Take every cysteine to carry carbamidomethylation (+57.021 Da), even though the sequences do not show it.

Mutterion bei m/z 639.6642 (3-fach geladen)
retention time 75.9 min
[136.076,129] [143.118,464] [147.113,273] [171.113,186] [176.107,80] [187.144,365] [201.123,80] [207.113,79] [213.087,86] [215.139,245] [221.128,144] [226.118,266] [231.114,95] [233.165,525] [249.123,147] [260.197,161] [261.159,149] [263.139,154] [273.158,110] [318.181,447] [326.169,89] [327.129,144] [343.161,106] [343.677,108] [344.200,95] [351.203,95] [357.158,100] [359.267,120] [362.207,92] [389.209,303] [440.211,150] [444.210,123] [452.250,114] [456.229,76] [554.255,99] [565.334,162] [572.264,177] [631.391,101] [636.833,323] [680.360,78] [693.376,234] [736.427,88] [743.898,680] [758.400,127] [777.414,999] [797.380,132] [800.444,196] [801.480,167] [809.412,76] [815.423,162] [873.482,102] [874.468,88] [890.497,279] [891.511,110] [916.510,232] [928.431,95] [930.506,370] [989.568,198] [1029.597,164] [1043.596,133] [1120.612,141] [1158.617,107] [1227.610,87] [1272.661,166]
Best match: ENTINPQMVLPDLTGFK - 99%
PTMs: none; Molecular formula: C85H137N21O27S; Calculated monoisotopic mass: 1915.9713 Da; Share of listed intensity explained: 32%; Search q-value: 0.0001; Protein's organism: Psylliodes chrysocephalus; Measured neutral mass: 1915.971 Da
Assigned peaks:
147.113,y1
176.107,y3++
326.169,internal LPD
327.129,b3-H2O
344.200,internal MVL
351.203,y3
357.158,internal PQM
389.209,y7++
440.211,b4-H2O
452.250,y4
456.229,internal PQMV
554.255,b5-H2O
565.334,y5
572.264,b5
680.360,y6
777.414,y7
797.380,b7
890.497,y8
989.568,y9
1120.612,y10

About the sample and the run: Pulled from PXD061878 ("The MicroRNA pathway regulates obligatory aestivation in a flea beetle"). The sample comes from Psylliodes chrysocephalus. The sample: material: whole body, adult females (pool of 4). The enzyme used for digestion was trypsin. Instrument: Q Exactive; fragmentation: HCD.